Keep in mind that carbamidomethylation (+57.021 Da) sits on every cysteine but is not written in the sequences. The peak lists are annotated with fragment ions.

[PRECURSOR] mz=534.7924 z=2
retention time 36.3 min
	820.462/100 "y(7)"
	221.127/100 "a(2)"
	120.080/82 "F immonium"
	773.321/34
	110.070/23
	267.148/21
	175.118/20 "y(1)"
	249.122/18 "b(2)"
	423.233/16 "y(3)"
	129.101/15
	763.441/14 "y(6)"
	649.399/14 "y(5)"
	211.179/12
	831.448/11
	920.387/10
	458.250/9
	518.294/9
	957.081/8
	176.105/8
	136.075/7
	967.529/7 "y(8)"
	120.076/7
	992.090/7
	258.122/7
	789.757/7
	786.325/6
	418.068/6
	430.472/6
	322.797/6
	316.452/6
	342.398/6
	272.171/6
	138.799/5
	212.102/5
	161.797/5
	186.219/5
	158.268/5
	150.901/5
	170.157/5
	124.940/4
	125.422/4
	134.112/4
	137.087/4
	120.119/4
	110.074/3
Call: TFGNIITFR [99%]
Formula: C50H77N13O13; Calculated monoisotopic mass: 1067.5764 Da; Error: -5.7 ppm; Matched intensity: 56%; Bond coverage: 6 of 8; Protein: Type I restriction enzyme endonuclease subunit (Fjoh_4396, A5FBL4); Protein positions: 698-706; Taxon: Flavobacterium johnsoniae; Order not fixed by the main ion series: T7-F8

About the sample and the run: The sample derives from Flavobacterium johnsoniae UW101. Conditions of this sample: strain: UW101; material: soluble fraction; extract: SDS-PAGE gel bands, trypsin digest. The protein sample was treated with trypsin for digestion. Data were collected on Orbitrap Fusion Lumos.